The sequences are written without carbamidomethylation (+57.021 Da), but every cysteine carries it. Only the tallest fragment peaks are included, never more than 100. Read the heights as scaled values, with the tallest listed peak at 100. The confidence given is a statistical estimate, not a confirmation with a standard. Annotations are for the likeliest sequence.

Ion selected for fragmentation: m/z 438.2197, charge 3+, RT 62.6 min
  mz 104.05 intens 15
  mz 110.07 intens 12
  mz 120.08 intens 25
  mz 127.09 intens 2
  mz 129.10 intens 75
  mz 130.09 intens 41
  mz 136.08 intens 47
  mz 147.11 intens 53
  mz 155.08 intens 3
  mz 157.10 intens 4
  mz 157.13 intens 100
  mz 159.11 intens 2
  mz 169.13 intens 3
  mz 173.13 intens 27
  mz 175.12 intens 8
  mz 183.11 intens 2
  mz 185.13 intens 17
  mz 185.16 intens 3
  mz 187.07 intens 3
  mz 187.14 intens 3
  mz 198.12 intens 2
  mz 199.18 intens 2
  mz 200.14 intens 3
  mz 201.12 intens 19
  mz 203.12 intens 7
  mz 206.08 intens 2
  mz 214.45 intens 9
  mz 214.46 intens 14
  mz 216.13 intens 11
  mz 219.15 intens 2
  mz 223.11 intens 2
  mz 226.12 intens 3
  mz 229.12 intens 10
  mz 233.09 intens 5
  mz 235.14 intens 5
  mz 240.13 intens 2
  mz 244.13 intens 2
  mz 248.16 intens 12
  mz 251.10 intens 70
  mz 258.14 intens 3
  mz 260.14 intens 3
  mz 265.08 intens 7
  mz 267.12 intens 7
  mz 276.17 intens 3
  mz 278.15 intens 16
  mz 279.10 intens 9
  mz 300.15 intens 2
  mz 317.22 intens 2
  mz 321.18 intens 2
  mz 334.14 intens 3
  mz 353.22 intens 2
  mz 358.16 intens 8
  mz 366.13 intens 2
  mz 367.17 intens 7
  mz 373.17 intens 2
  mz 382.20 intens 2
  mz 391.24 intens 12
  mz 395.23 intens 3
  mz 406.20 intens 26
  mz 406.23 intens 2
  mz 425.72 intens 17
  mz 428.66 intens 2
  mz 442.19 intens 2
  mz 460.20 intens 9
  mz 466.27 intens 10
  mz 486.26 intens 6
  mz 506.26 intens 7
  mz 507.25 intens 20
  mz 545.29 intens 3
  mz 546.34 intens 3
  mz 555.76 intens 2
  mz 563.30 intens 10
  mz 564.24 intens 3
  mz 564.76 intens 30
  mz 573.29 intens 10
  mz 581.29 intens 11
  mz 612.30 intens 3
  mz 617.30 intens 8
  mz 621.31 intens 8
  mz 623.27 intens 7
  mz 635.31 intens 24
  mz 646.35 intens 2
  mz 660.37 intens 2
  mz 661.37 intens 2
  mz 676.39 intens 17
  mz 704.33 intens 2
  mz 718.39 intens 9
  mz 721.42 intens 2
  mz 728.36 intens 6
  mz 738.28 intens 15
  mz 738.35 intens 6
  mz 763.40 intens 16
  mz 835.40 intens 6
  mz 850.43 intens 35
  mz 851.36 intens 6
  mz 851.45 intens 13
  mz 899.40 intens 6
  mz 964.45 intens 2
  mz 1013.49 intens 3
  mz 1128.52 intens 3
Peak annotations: y1 147.11, y2 278.15, y3 391.24, y4 506.26, y5 635.31, y6 763.40, y6++ 382.20, y7 850.43, y7++ 425.72, y8 1013.49, y8++ 507.25, y9 1128.52, y9++ 564.76, y10++ 621.31, b2 185.13, b3 300.15, y1-H2O 129.10, y1-NH3 130.09, y2-H2O 260.14, y5-H2O 617.30, y9-H2O++ 555.76, y10-H2O++ 612.30, a2 157.13, SK-H2O internal 198.12, LD-CO internal 201.12, SK internal 216.13, YS-CO internal 223.11, LD internal 229.12, YS-H2O internal 233.09, KE-H2O internal 240.13, YS internal 251.10, KE internal 258.14, DY internal 279.10, EDI internal 358.16, DYS internal 366.13, KED internal 373.17, SKED internal 460.20, KEDI internal 486.26, M immonium 104.05, Y immonium 136.08
Potential peptides:
- ALDYSKEDIMK, near certain
Precursor mass error: -0.6 ppm
Cleavages seen: 10 of 10

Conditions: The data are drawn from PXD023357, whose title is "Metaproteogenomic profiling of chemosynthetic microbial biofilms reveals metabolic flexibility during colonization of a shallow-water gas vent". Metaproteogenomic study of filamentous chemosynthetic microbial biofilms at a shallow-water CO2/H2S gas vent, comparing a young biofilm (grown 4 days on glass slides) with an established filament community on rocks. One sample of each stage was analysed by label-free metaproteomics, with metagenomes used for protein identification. Sample details: organism: microbial mat metagenome (Epsilon- and Gammaproteobacteria); material: filamentous microbial biofilm; setting: shallow-water marine gas vent, about 3 m depth; extract: total protein, Laemmli buffer and urea, in-gel trypsin digest; method: label-free nanoLC-MS/MS, C18, Q Exactive HF, data-dependent acquisition. Protease used: trypsin.